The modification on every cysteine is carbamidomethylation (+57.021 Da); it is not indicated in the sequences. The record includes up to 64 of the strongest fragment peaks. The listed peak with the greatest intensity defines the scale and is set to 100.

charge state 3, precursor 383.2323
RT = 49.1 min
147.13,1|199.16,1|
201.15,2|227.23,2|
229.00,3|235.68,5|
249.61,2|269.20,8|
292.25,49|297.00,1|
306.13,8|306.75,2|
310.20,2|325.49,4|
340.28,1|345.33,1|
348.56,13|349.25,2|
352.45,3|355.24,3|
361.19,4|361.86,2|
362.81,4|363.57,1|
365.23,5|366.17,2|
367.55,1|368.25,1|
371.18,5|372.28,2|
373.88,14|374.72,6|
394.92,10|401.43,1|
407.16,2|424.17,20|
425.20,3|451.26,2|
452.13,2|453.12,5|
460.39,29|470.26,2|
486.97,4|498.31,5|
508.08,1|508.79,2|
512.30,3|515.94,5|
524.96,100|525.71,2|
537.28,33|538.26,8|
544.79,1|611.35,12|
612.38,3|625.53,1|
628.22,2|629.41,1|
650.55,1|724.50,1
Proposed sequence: VERLLINYK
Certainty: very strong
Modified residues: none; Molecular formula: C53H90N14O14; Error: -0.9 ppm; Backbone bonds with an ion: 6 of 8; Protein match: Uncharacterized N-acetyltransferase YlbP (ylbP, O34468); Location: 4-12
Assignments: y8^2 524.96, y2-H2O 292.25, y4 537.28, y7^2 460.39, y3 424.17, y6-NH3^2 373.88, b5 611.35, b5^2 306.13, y4^2 269.20, y4 isotope 538.26, b4 498.31, b6^2 362.81, y3 isotope 425.20, b2 229.00, b5 isotope 612.38, b4^2 249.61, a2 201.15, y2 310.20

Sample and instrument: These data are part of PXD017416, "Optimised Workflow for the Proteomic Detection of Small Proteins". The sample originates from Bacillus subtilis subsp. subtilis str. 168. Sample conditions: strain: 168 trp+; material: cells; extract: Lys-C digest; method: LTQ Orbitrap Elite, CID. Peptides were fragmented with CID. Fragment tolerance: 0.5 m/z.